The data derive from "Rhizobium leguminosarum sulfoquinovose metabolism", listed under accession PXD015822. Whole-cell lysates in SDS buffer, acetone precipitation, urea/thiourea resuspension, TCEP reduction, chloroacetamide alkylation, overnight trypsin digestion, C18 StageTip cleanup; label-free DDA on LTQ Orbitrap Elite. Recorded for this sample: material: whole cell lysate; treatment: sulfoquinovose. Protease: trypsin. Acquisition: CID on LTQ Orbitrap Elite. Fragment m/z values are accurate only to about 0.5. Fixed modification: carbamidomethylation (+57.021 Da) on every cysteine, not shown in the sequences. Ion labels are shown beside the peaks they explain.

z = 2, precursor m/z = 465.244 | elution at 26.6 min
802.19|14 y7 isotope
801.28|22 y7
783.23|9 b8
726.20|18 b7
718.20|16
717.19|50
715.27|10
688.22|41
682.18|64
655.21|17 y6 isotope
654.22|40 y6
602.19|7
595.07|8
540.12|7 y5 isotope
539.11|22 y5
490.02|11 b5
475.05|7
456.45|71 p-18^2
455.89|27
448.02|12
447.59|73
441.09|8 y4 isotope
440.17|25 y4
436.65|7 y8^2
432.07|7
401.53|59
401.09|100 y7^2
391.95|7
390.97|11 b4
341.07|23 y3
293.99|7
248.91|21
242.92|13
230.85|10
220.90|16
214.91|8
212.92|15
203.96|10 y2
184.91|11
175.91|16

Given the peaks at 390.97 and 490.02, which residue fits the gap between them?
gap=99.05; residue=valine (V); residue mass=99.07

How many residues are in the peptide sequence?
9 residues.

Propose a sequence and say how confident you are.
1. GAFDVVHGK (prob. 99%)

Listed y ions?
y2, y3, y4, y5, y6, y7 and y8.

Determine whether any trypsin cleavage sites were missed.
No missed cleavages.

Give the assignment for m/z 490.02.
The ion b5 gives the peak at m/z 490.02; it corresponds to the first 5 residues (GAFDV), charge 1+.